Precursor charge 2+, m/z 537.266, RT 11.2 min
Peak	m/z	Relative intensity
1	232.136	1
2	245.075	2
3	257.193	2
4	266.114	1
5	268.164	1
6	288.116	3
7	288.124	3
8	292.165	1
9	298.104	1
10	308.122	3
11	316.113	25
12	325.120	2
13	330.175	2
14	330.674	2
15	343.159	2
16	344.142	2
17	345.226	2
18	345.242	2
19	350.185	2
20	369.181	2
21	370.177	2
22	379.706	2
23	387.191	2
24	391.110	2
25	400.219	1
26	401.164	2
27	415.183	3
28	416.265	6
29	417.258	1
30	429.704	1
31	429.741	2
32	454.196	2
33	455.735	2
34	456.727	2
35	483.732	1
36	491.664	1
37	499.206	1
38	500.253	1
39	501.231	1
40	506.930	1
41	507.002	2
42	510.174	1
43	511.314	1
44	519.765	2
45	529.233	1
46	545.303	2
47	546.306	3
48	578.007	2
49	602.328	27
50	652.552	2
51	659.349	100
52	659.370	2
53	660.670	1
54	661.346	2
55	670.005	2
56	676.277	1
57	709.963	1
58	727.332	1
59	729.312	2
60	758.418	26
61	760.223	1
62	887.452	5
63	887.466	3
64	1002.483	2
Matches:
- ADEVGGEALGR (99%)
Explained intensity: 76%; Bond coverage: 9 of 10; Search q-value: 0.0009; Precursor neutral mass: 1072.517 Da; Order taken from the database: G10-R11
Annotated peaks:
232.136  y2
245.075  int DE
288.116  a3
298.104  b3-H2O
316.113  b3
330.175  y7++
343.159  int EVGG
345.226  y3
379.706  y8++
387.191  a4
401.164  int DEVG
415.183  b4
416.265  y4
454.196  b5-H2O
501.231  a6
529.233  b6
545.303  y5
602.328  y6
659.349  y7
729.312  b8
758.418  y8
887.452  y9
1002.483  y10

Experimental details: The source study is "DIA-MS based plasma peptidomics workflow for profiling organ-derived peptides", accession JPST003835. The sample under study is from Mus musculus. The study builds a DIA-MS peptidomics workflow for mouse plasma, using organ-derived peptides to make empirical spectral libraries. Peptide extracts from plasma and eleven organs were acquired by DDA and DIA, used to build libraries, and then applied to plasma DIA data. Sample conditions: material: plasma; extract: endogenous peptide extract. The peptides were analyzed without enzymatic digestion. The mass spectrometer was timsTOF HT.